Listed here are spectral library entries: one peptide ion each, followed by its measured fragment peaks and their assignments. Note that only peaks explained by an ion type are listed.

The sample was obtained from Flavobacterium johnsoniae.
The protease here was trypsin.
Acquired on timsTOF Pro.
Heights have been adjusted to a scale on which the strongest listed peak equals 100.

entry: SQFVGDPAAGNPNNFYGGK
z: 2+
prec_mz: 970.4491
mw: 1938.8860
mz: [216.101, 261.154, 326.144, 346.142, 363.163, 419.194, 424.217, 434.239, 462.233, 519.260, 571.287, 616.276, 634.283, 685.336, 714.323, 739.834, 802.370, 862.916, 873.407, 896.427, 1010.471, 1044.474, 1067.486, 1138.530, 1306.619, 1478.664, 1577.759, 1939.894]
intensity: [1, 5, 1, 1, 14, 3, 3, 3, 6, 2, 1, 7, 19, 1, 1, 1, 6, 2, 6, 14, 1, 4, 6, 4, 20, 6, 2, 100]
annotation: ["b2", "y3", "internal NPN", "b3-NH3", "b3", "internal FVGD", "y4", "a4", "b4", "b5", "y5", "b6-H2O", "b6", "y6", "b7-NH3", "y15 2+", "b8", "y17 2+", "b9", "y8", "y9", "b11", "y10", "y11", "y13", "y15", "y16", "parent"]
Estimated probability: 99%

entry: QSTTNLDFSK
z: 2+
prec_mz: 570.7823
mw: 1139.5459
mz: [381.218, 496.234, 561.775, 609.327, 628.295, 723.364, 824.423, 925.470]
intensity: [6, 15, 100, 42, 9, 36, 24, 63]
annotation: ["y3", "y4", "parent-H2O 2+", "y5", "b6-NH3", "y6", "y7", "y8"]
Estimated probability: 99%

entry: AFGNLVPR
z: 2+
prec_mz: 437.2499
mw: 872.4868
mz: [255.142, 258.123, 272.169, 354.210, 371.240, 484.322, 598.368, 638.364, 655.388, 802.443]
intensity: [5, 4, 5, 5, 3, 9, 28, 5, 100, 11]
annotation: ["y2-NH3", "b3-H2O", "y2", "y3-NH3", "y3", "y4", "y5", "y6-NH3", "y6", "y7"]
Estimated probability: 99%